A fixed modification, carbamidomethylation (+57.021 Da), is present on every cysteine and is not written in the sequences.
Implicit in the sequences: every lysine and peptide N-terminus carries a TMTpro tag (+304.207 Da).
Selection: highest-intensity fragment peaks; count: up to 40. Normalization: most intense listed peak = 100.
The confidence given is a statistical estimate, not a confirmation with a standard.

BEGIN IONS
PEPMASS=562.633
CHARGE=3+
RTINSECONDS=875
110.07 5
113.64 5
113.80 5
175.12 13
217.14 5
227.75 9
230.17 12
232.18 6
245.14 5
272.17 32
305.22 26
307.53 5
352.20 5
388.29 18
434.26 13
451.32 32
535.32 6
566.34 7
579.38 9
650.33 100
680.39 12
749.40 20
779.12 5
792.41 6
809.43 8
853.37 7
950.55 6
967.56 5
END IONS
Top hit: ETDVQENDK
Estimated confidence: very high
Elemental formula: C58[13C]14H118N14[15N]4O27
Theoretical neutral mass: 1684.8765 Da
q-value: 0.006
Order taken from the database: T2-D3
Marked peaks: intact tag at 305.22 | b1 at 434.26 | y1 at 451.32 | y2 at 566.34 | b3 at 650.33 | y3 at 680.39 | b4 at 749.40 | y4-17 at 792.41 | y4 at 809.43

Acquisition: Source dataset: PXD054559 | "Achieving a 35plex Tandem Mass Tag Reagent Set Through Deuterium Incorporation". Organism of origin: Homo sapiens. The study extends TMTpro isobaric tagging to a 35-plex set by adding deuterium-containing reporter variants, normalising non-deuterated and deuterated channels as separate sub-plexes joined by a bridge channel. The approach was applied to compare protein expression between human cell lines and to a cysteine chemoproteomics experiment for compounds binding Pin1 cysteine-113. Experimental condition: material: cells. Proteolytic enzyme: trypsin. Fragmented by HCD.